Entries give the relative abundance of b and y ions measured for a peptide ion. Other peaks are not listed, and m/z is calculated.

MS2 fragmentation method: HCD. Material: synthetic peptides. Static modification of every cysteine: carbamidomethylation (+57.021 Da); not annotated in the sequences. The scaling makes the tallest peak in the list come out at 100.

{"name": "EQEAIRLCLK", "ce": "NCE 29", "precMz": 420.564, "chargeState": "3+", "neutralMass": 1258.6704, "mzs": [147.113, 258.108, 260.197, 345.210, 401.752, 420.228, 437.271, 501.792, 533.312, 565.821, 689.413, 802.497, 873.534], "intensities": [28, 2, 11, 29, 46, 10, 100, 93, 7, 5, 6, 2, 3], "label": ["y1", "b2", "y2", "y5^2+", "y6^2+", "y3", "y7^2+", "y8^2+", "y4", "y9^2+", "y5", "y6", "y7"]}

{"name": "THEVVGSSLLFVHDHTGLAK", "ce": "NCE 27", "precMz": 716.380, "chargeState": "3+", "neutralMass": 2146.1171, "mzs": [147.113, 218.150, 239.114, 331.234, 368.156, 388.255, 439.728, 455.735, 467.225, 489.303, 512.277, 562.796, 566.293, 585.811, 619.338, 626.362, 635.346, 703.875, 719.396, 741.389, 761.388, 762.912, 791.423, 797.379, 840.957, 878.448, 880.442, 890.491, 910.463, 955.013, 965.495, 977.516, 1001.013, 1023.547, 1124.585, 1170.615, 1237.669, 1269.684, 1350.753, 1437.785], "intensities": [10, 10, 100, 2, 53, 6, 17, 3, 32, 3, 6, 11, 18, 2, 5, 18, 2, 2, 3, 17, 8, 5, 39, 6, 45, 39, 4, 44, 10, 79, 4, 17, 3, 12, 24, 6, 11, 4, 3, 3], "label": ["y1", "y2", "b2", "y3", "b3", "y4", "y8^2+", "b9^2+", "b4", "y5", "b10^2+", "y10^2+", "b5", "b11^2+", "y11^2+", "y6", "b12^2+", "b13^2+", "y13^2+", "y7", "b14^2+", "y14^2+", "y15^2+", "b8", "y16^2+", "y8", "b16^2+", "y17^2+", "b9", "y18^2+", "b18^2+", "y9", "b19^2+", "b10", "y10", "b11", "y11", "b12", "y12", "y13"]}

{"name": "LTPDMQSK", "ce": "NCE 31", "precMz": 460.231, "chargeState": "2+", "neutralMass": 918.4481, "mzs": [147.113, 215.139, 234.145, 353.165, 362.203, 403.689, 493.244, 608.271, 705.324, 806.371], "intensities": [11, 27, 9, 100, 7, 4, 29, 40, 84, 4], "label": ["y1", "b2", "y2", "y6^2+", "y3", "y7^2+", "y4", "y5", "y6", "y7"]}

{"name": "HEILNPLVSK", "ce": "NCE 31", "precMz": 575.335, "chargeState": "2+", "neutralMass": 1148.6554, "mzs": [147.113, 234.145, 267.109, 304.164, 333.213, 352.690, 380.193, 409.232, 446.297, 458.766, 493.277, 502.282, 543.350, 607.320, 657.393, 704.373, 770.477, 817.457, 883.561, 916.525, 1003.557, 1012.604], "intensities": [14, 63, 70, 8, 23, 34, 20, 10, 2, 2, 13, 1, 29, 100, 12, 5, 17, 27, 44, 14, 3, 29], "label": ["y1", "y2", "b2", "b5^2+", "y3", "b6^2+", "b3", "b7^2+", "y4", "b8^2+", "b4", "b9^2+", "y5", "b5", "y6", "b6", "y7", "b7", "y8", "b8", "b9", "y9"]}